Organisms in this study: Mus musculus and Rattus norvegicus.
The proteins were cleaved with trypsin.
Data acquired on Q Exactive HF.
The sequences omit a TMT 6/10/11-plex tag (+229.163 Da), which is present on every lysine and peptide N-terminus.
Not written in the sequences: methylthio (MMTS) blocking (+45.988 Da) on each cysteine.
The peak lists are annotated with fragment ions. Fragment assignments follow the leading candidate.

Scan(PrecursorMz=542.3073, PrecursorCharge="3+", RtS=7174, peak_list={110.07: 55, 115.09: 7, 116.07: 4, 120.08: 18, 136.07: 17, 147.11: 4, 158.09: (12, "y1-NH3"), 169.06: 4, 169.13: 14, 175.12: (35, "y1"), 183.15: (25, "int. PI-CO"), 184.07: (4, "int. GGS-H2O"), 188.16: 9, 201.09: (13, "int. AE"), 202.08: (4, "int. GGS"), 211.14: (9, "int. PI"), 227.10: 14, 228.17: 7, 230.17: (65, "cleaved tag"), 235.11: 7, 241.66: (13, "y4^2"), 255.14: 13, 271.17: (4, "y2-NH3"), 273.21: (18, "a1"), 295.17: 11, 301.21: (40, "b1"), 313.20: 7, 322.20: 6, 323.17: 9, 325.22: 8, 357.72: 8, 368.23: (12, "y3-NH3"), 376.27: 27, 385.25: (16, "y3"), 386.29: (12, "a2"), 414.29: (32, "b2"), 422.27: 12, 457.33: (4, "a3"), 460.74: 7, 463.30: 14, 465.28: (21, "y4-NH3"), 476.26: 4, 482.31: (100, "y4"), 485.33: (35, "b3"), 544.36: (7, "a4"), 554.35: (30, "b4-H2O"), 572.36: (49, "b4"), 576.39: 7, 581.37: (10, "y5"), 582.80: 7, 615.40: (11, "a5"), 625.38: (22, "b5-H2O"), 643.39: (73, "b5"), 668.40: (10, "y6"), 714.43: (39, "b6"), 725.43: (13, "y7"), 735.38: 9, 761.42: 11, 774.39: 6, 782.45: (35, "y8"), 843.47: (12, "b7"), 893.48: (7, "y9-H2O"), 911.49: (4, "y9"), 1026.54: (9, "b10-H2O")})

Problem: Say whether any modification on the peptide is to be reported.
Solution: No modifications to list.

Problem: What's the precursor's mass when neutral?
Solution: 1623.900 Da, found by subtracting 1.00728 from the m/z and multiplying the difference by 3.

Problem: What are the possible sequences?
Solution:
#1 AIASAAEGGSVPPIR (confidence 99%)

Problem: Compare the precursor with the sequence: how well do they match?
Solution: Error in ppm: -9.0 (calculated m/z 542.3122).